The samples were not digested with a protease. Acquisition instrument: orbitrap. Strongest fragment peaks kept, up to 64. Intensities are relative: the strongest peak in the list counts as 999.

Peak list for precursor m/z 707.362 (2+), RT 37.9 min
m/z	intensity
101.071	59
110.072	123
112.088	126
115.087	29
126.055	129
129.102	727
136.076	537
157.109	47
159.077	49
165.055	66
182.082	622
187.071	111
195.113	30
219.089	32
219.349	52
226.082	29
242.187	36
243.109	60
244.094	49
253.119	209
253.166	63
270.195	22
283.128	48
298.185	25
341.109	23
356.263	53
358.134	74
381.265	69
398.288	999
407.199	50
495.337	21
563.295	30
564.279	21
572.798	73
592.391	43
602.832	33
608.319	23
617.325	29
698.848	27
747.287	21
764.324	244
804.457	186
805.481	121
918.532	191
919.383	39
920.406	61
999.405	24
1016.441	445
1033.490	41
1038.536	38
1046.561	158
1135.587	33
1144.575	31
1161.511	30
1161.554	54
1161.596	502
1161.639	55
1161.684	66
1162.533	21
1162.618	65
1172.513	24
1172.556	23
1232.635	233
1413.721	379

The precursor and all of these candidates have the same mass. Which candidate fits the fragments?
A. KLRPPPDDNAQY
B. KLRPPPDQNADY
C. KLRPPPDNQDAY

Best fit: C
The number of matched b and y ions is 10 for A, 11 for B and 14 for C.

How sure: 0.99
Peak assignments: b3 (398.288) | y1 (182.082) | imm. Y (136.076) | b10 (1161.596) | y9 (1016.441) | p (1413.721) | b11 (1232.635) | y2 (253.119) | b8 (918.532) | b7 (804.457) | b9 (1046.561) | imm. R-NH3 (112.088) | int. DA (187.071) | int. DNQ (358.134) | b10-NH3 2+ (572.798) | b3-NH3 (381.265) | int. NQ (243.109) | imm. Q (101.071) | int. DA-CO (159.077) | int. QD (244.094) | b5 (592.391) | y8 (919.383) | b2 (242.187) | b10-NH3 (1144.575) | int. PP (195.113) | p-NH3 2+ (698.848) | y9-NH3 (999.405) | y10 (1172.513) | b11-NH3 2+ (608.319) | int. LR (270.195) | b4 (495.337)